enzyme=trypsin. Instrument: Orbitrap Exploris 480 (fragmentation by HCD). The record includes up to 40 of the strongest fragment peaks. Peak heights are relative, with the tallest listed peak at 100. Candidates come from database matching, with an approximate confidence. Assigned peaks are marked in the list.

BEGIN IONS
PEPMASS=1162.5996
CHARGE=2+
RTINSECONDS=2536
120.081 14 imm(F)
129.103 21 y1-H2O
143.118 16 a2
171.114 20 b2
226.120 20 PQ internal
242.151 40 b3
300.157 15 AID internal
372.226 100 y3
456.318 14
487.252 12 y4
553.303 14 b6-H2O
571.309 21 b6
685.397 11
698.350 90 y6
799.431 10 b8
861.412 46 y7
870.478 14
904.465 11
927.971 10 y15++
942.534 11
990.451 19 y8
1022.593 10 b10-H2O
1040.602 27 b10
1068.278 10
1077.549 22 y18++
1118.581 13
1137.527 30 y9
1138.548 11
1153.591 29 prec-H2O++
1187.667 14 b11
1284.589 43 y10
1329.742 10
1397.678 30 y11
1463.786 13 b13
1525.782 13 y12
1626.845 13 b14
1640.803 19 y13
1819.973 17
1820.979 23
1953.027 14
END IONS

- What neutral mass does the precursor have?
  The neutral mass is 2323.185 Da, from (m/z − 1.00728) × 2.

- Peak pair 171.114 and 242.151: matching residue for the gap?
  gap=71.037; residue=alanine (A); residue mass=71.037

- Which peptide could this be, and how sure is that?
  AVAIDTIDKLFFEYPNDPQK, 99%

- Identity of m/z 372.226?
  Peak at m/z 372.226, assigned y3: the last 3 residues (PQK), charge 1+.

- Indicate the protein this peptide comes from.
  Protein G-related albumin-binding (GA) module domain-containing protein (MMP0234, Q6M0N6, Methanococcus maripaludis), residues 64 to 83.